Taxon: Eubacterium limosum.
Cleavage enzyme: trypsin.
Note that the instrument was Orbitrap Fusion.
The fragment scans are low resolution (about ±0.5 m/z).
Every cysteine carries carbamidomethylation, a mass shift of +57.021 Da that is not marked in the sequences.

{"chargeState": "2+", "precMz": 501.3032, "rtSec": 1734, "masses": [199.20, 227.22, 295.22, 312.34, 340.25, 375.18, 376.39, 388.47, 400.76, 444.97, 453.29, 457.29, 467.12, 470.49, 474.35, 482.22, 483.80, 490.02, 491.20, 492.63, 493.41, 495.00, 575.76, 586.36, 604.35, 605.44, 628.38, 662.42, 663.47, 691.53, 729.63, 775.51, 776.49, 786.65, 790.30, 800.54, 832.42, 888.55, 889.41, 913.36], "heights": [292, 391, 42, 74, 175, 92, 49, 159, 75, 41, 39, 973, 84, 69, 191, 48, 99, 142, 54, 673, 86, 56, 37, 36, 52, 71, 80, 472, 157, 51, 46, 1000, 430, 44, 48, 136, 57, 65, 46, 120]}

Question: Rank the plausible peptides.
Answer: LLLGDTTLR (prob. 0.99)

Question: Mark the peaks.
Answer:
ion	m/z
a2	199.20
b2	227.22
a3	312.34
b3	340.25
y7²⁺	388.47
y8²⁺	444.97
prec-H2O²⁺	492.63
y5	605.44
y6	662.42
y6 13C	663.47
y7	775.51
y7 13C	776.49
y8	888.55
y8 13C	889.41

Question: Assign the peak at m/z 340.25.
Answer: m/z 340.25 is labelled b3, which refers to the first 3 residues (LLL), charge 1+.